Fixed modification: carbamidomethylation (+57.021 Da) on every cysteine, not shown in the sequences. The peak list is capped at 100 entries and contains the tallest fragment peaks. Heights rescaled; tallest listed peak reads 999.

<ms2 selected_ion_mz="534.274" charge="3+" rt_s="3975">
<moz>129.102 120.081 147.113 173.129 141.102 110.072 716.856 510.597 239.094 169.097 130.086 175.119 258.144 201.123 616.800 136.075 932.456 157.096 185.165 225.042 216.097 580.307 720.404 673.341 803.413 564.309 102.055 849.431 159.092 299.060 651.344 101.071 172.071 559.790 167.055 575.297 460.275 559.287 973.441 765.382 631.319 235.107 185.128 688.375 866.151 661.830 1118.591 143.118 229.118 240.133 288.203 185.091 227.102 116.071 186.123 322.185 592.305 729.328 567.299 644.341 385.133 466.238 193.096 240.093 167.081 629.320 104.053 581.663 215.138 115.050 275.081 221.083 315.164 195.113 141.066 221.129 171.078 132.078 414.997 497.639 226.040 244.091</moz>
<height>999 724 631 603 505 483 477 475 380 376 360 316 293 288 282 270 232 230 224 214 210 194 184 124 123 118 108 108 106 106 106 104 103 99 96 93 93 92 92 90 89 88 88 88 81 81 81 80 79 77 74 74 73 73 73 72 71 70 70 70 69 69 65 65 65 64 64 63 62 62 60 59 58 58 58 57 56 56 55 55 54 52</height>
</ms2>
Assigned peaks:
147.113,y1 +K
460.275,y4 +LAE
575.297,y5 +D
688.375,y6 +L
803.413,y7 +D
932.456,y8 +E
559.287,y10^2 +GK
616.800,y11^2 +D
673.341,y12^2 +I
716.856,y13^2 +S
765.382,y14^2 +P
169.097,b2 +AP
129.102,y1-H2O
130.086,y1-NH3
258.144,y2-H2O
466.238,b5-H2O
651.344,b7-H2O
141.102,a2
315.164,int. GKE
102.055,imm E
559.790,y10^2 13C
Plausible peptides:
* APSIDGKEDLDLAEK 99%
Molecular formula: C68H113N17O27; Calculated monoisotopic mass: 1599.7992 Da; Matched intensity: 39%; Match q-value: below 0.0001; Species: Mus musculus; Neutral mass: 1599.800 Da; Residues whose order the peaks leave open: G6-K7, L12-E14

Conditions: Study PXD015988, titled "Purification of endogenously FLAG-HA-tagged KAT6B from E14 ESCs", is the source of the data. Species: Mus musculus. Sample conditions: strain: E14 embryonic stem cells; material: nuclear extract; genotype: endogenous N-terminal FLAG-HA-tagged Kat6b; treatment: FLAG affinity purification, bait KAT6B; extract: anti-FLAG pull-down eluate, in-gel trypsin digest. Proteins were proteolysed with trypsin. Acquired on Orbitrap Fusion Lumos with HCD.